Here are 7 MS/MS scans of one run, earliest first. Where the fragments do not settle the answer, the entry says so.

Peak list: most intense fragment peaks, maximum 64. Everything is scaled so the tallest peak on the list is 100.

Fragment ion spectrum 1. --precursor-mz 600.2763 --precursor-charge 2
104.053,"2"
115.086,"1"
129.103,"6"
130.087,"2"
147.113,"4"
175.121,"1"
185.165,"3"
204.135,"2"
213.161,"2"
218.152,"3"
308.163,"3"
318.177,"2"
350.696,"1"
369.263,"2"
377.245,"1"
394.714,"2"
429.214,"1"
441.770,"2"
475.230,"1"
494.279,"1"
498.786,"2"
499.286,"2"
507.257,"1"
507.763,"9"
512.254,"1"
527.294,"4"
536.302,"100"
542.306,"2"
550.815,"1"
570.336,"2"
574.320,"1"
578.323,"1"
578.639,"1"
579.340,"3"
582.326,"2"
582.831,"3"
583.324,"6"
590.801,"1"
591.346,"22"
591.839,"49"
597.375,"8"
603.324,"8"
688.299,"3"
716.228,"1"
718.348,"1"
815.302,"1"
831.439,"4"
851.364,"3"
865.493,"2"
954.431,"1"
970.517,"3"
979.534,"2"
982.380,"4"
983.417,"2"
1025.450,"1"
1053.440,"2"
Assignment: ESERADYMAK, low
Explained peaks: 147.113 -> y1 | 218.152 -> y2 | 512.254 -> y4 | 688.299 -> b6 | 851.364 -> b7 | 982.380 -> b8 | 1053.440 -> b9 | 129.103 -> y1-H2O | 130.087 -> y1-NH3 | 1025.450 -> a9 | 104.053 -> imm(M)

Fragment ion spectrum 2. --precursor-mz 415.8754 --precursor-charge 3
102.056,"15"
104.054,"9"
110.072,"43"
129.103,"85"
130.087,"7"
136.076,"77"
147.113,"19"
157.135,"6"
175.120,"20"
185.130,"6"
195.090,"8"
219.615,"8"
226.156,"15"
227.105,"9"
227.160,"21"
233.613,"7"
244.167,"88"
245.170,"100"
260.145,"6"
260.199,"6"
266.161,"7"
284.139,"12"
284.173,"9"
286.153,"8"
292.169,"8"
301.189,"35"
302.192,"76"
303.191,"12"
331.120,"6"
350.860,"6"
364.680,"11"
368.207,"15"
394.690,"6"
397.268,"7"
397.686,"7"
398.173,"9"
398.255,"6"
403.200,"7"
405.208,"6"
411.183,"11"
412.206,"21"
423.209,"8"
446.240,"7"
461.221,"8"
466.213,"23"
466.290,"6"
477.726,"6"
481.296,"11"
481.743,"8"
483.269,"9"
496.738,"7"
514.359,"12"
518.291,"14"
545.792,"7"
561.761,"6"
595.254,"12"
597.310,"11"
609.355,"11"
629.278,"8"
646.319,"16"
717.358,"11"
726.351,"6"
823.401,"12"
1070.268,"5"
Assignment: YKMPENAQHK, high
Mods: none
Mass error: +5.8 ppm
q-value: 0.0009
Taxon: Acididesulfobacillus acetoxydans
Stretches of unproven order: Y1-K2, A7-Q8
Explained peaks: 147.113 -> y1 | 284.173 -> y2 | 483.269 -> y4 | 597.310 -> y5 | 726.351 -> y6 | 823.401 -> y7 | 412.206 -> y7^2 | 477.726 -> y8^2 | 292.169 -> b2 | 423.209 -> b3 | 129.103 -> y1-H2O | 130.087 -> y1-NH3 | 266.161 -> y2-H2O | 403.200 -> y7-H2O^2 | 102.056 -> imm(E) | 104.054 -> imm(M) | 110.072 -> imm(H) | 136.076 -> imm(Y)

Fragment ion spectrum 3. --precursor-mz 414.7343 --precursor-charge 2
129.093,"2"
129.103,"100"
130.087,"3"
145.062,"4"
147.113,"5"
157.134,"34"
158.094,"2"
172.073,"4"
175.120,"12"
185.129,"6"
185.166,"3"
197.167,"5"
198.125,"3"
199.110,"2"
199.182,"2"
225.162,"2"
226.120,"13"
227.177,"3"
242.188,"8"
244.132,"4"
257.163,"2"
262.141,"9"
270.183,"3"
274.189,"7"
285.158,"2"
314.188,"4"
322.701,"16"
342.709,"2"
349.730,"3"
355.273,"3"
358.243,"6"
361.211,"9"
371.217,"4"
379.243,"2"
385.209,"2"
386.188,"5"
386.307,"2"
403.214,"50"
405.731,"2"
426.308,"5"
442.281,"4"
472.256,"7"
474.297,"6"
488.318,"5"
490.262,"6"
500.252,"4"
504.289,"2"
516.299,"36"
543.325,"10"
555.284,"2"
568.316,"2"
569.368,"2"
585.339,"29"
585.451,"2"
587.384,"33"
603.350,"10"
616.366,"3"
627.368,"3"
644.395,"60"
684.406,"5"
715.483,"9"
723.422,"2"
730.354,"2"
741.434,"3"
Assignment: SGVLS(-h2o)EVR, low or SGVLSE(-h2o)VR, low
Taxon: Acididesulfobacillus acetoxydans
Explained peaks (top candidate): 175.120 -> y1 | 274.189 -> y2 | 472.256 -> y4 | 585.339 -> y5 | 684.406 -> y6 | 342.709 -> y6^2 | 741.434 -> y7 | 371.217 -> y7^2 | 145.062 -> b2 | 244.132 -> b3 | 555.284 -> b6 | 158.094 -> y1-NH3 | 257.163 -> y2-NH3 | 568.316 -> y5-NH3 | 723.422 -> y7-H2O | 226.120 -> b3-H2O | 405.731 -> p-H2O^2

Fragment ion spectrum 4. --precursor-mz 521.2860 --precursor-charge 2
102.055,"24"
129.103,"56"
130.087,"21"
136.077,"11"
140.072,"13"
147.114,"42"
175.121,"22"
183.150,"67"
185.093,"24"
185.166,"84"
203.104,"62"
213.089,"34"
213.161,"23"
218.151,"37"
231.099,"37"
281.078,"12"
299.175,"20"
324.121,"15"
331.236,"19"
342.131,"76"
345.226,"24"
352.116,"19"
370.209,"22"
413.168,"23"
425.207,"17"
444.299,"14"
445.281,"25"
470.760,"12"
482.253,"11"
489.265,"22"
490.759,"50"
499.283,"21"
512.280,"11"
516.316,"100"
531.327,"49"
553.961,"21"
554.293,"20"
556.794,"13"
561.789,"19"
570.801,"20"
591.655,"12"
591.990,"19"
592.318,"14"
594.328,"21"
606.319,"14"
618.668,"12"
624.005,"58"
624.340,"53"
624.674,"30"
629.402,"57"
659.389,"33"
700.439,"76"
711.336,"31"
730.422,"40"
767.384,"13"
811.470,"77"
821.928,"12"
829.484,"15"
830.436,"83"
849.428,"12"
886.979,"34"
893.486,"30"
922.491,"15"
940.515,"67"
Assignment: TEE(-h2o)AIANLAK, fairly high
Mods: dehydration on E3
Mass error: +6.9 ppm
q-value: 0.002
Taxon: Acididesulfobacillus acetoxydans
Stretches of unproven order: none
Explained peaks: 147.114 -> y1 | 218.151 -> y2 | 331.236 -> y3 | 445.281 -> y4 | 516.316 -> y5 | 629.402 -> y6 | 700.439 -> y7 | 811.470 -> y8 | 940.515 -> y9 | 470.760 -> y9^2 | 231.099 -> b2 | 342.131 -> b3 | 413.168 -> b4 | 711.336 -> b7 | 129.103 -> y1-H2O | 130.087 -> y1-NH3 | 213.089 -> b2-H2O | 324.121 -> b3-H2O | 203.104 -> a2 | 512.280 -> p-H2O^2 | 299.175 -> int(IAN) | 370.209 -> int(AIAN) | 425.207 -> int(EE(-h2o)AI) | 102.055 -> imm(E)

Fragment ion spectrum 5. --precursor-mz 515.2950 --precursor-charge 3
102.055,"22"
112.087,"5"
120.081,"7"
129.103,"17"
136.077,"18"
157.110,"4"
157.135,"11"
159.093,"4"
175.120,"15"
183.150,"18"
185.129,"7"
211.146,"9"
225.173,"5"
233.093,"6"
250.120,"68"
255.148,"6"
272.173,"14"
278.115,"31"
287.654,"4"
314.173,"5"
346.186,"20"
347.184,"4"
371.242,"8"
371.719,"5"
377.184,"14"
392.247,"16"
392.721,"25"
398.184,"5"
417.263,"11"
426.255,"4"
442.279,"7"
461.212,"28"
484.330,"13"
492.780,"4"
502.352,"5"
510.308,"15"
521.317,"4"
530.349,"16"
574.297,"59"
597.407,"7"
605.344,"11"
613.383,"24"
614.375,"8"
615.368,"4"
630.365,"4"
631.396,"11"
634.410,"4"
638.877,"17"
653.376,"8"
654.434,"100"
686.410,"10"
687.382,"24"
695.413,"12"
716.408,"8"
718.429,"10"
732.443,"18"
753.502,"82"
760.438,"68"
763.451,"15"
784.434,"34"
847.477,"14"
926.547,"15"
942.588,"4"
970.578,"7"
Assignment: RIFITEPLLDNGR, high
Mods: none
Mass error: +7.3 ppm
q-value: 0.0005
Taxon: Acididesulfobacillus acetoxydans
Stretches of unproven order: R1-F3, N11-G12
Explained peaks: 175.120 -> y1 | 346.186 -> y3 | 461.212 -> y4 | 574.297 -> y5 | 287.654 -> y5^2 | 687.382 -> y6 | 784.434 -> y7 | 392.721 -> y7^2 | 417.263 -> b3 | 530.349 -> b4 | 631.396 -> b5 | 760.438 -> b6 | 970.578 -> b8 | 157.110 -> y1-H2O | 613.383 -> b5-H2O | 614.375 -> b5-NH3 | 371.719 -> b6-H2O^2 | 502.352 -> a4 | 732.443 -> a6 | 942.588 -> a8 | 102.055 -> imm(E) | 112.087 -> imm(R-NH3) | 120.081 -> imm(F)

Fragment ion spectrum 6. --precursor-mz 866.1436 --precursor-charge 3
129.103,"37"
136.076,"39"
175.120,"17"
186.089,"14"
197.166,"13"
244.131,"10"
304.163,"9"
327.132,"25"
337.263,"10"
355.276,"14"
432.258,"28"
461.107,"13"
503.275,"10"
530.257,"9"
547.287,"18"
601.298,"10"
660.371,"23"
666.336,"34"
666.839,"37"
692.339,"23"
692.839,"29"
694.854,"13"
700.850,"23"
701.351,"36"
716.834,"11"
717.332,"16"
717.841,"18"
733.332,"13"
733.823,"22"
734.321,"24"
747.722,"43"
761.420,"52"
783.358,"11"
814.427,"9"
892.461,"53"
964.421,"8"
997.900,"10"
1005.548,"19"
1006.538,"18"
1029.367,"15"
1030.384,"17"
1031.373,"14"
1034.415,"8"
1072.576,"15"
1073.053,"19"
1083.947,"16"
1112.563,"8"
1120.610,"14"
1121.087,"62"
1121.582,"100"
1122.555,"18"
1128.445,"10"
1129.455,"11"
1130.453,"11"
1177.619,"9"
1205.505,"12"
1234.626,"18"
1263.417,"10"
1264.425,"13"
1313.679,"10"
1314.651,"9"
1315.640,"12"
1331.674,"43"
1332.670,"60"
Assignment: KLLPPIITENYGQWKYHEIPR isolated at M+1, low or KLLPPIITEN(deam)YGQWKYHEIPR, very low or KLLPPIITENYGQ(deam)WKYHEIPR, very low
Explained peaks (top candidate): 175.120 -> y1 | 814.427 -> y6 | 1313.679 -> y10 | 1072.576 -> y17^2 | 1121.087 -> y18^2 | 747.722 -> y18^3 | 1177.619 -> y19^2 | 355.276 -> b3 | 1112.563 -> y18-NH3^2 | 337.263 -> b3-H2O | 136.076 -> imm(Y) | 1121.582 -> y18^2 iso1

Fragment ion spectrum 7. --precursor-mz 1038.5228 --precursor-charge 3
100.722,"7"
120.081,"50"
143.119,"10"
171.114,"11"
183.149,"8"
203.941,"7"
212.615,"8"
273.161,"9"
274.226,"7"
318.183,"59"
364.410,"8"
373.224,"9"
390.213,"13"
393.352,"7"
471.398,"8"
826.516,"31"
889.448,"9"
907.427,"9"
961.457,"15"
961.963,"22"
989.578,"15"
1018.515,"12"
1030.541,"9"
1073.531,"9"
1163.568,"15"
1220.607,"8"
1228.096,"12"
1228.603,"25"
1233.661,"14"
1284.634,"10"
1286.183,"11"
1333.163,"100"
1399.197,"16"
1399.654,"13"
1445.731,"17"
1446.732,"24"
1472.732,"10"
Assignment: GLFMPIEYQLPDELPDDEYPLLLGTGR with a sodium ion in place of a proton (+21.982 Da) (unlocalised), low
Explained peaks: 390.213 -> y4 | 826.516 -> y8 | 989.578 -> y9 | 1233.661 -> y11 | 1445.731 -> y13 | 961.457 -> y17^2 | 1163.568 -> y20^2 | 1228.096 -> y21^2 | 1284.634 -> y22^2 | 1333.163 -> y23^2 | 171.114 -> b2 | 318.183 -> b3 | 1073.531 -> y19-NH3^2 | 143.119 -> a2 | 120.081 -> imm(F) | 961.963 -> y17^2 iso1 | 1228.603 -> y21^2 iso1 | 1446.732 -> y13 iso1

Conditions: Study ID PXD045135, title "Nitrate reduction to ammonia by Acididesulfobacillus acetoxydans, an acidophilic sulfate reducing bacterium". Organism of origin: Acididesulfobacillus acetoxydans. The peptides come from proteins digested with trypsin. Mass spectrometer: Orbitrap Exploris 480. Fragmentation method: HCD.